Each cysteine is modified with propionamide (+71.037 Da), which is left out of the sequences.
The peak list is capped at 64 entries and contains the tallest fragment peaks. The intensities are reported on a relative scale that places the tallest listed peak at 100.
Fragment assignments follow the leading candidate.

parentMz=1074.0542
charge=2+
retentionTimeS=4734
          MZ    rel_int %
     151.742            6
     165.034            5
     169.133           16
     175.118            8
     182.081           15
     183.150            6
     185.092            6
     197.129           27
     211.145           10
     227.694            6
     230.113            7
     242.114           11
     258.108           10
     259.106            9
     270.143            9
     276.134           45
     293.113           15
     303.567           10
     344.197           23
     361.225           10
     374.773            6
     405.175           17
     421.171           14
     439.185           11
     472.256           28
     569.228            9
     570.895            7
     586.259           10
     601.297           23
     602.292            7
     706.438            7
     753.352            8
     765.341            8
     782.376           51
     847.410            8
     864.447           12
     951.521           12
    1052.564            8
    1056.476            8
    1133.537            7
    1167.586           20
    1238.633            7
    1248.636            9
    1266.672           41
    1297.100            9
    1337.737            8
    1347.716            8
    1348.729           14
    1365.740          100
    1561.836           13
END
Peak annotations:
1365.740 b13
782.376 y6
276.134 int(FQ)
1266.672 b12
472.256 int(PVFQ)
197.129 int(VP)
344.197 int(PVF)
601.297 int(PVFQE)
1167.586 b11
405.175 int(FQE)
169.133 int(VP-CO)
182.081 y1
293.113 y2-H2O
421.171 y3-H2O
1348.729 b13-NH3
1561.836 b15
951.521 b9
439.185 y3
586.259 y4
258.108 int(QE)
569.228 y4-NH3
1248.636 b12-H2O
270.143 b3-H2O
1052.564 b10
1337.737 a13
1347.716 b13-H2O
765.341 y6-NH3
230.113 int(QE-CO)
Peptide call: LSSVLLNSHTDVVPVFQEY - 90%
Calculated monoisotopic mass: 2146.0946 Da | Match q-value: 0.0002 | Source protein: N-acyl-aliphatic-L-amino acid amidohydrolase (ACY1, F6REA4) | Protein positions: 72-90 | Protein's organism: Bos taurus | Observed mass: 2146.094 Da

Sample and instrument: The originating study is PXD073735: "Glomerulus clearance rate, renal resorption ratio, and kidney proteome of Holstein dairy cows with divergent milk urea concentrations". The sample under study is from Bos taurus. Recorded for this sample: strain: German Holstein; material: kidney cortex and medulla; medium: total mixed ration, 15% crude protein. Digestion enzyme: trypsin. Run on Q Exactive HF.